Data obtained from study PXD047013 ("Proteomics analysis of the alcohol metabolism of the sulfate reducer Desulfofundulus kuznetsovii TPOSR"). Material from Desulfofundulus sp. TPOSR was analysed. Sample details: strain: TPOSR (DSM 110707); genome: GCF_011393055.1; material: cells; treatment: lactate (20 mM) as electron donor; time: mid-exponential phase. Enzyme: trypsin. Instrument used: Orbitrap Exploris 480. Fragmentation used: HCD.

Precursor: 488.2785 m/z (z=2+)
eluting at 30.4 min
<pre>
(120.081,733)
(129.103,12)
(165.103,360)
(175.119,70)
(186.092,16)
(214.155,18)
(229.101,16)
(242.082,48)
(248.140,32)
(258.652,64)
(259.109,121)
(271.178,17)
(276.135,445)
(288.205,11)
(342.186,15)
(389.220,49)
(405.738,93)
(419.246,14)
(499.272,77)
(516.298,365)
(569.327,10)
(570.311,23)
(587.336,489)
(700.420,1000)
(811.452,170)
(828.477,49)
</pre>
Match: FQIAPMIR
Confidence: 0.99
Modified residues: none
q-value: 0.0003
Order not fixed by the main ion series: none
Identified fragments: 700.420 = y6, 120.081 = imm. F, 587.336 = y5, 276.135 = b2, 516.298 = y4, 811.452 = y7-NH3, 259.109 = b2-NH3, 499.272 = y4-NH3, 175.119 = y1, 258.652 = y4 2+, 389.220 = b3, 828.477 = y7, 248.140 = a2, 570.311 = y5-NH3, 271.178 = y2-NH3, 229.101 = internal PM, 342.186 = internal PMI, 419.246 = y3, 288.205 = y2